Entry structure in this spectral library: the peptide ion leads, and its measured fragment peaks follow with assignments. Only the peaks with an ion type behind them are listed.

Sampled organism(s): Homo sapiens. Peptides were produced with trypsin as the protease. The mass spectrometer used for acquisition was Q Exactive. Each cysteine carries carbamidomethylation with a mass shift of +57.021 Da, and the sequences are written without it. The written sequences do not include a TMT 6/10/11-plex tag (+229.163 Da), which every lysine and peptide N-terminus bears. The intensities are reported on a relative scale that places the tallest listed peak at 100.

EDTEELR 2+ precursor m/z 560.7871
  833.369; 39.6 <b5>
  805.375; 24.1 <a5>
  762.360; 13.5 <y6>
  704.327; 67.5 <b4>
  676.333; 25.4 <a4>
  647.334; 36.8 <y5>
  575.286; 27.6 <b3>
  557.276; 10.3 <b3-H2O>
  547.289; 7.7 <a3>
  474.238; 47.6 <b2>
  417.245; 12.8 <y3>
  359.212; 17.9 <b1>
  331.217; 12.3 <a1>
  288.202; 68.2 <y2>
  271.176; 12.8 <y2-NH3>
  259.092; 7.1 <int(EE)>
  241.081; 7.7 <int(EE-H2O)>
  231.097; 8.2 <int(TE)>
  230.170; 60.8 <tag ion>
  175.118; 100.0 <y1>
  158.092; 36.1 <y1-NH3>
  112.087; 13.3 <imm R-NH3>
ID confidence: 0.99